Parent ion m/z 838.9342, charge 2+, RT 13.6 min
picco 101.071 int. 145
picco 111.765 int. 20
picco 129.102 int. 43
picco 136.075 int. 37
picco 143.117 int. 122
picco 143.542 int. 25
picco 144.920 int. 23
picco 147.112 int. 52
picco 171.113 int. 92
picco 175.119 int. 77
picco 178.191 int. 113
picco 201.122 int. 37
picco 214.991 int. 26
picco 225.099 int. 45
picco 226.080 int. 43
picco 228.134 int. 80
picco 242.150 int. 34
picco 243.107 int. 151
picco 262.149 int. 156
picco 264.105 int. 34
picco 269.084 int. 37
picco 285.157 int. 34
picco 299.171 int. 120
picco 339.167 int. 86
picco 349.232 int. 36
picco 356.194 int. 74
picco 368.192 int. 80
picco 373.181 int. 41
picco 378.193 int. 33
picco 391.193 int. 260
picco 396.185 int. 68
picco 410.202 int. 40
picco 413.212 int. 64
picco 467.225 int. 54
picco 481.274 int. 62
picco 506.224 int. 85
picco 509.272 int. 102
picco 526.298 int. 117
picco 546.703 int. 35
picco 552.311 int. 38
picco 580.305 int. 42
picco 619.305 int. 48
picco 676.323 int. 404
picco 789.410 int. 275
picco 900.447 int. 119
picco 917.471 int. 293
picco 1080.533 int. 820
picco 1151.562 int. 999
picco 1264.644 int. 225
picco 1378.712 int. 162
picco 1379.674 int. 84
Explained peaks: y10 = 1151.562, y9 = 1080.533, y6 = 676.323, y8 = 917.471, y7 = 789.410, y3 = 391.193, y11 = 1264.644, y12 = 1378.712, y2 = 262.149, int(QN) = 243.107, imm. Q = 101.071, a2 = 143.117, b3 = 299.171, y8-NH3 = 900.447, b5 = 526.298, b5-NH3 = 509.272, b2 = 171.113, y4 = 506.224, int(NL) = 228.134, y1 = 175.119, int(LQN) = 356.194, b4-NH3 = 396.185, b4 = 413.212, y5 = 619.305, b6-NH3 = 580.305, y3-H2O = 373.181, imm. Y = 136.075, int(LQ) = 242.150
Hits: {"GLQNLAYQLGLDESR": "near certain, 99%"}
PTMs: none
Elemental formula: C72H117N21O25
Monoisotopic mass: 1675.8529 Da
Precursor mass error: +0.5 ppm
Intensity explained: 83%
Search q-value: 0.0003
Residues the ladder does not order: G1-L2

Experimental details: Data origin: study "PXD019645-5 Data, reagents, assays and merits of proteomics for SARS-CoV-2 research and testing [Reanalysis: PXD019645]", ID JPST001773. Proteins were subjected to digestion with trypsin. The instrument in this experiment was Orbitrap Fusion Lumos.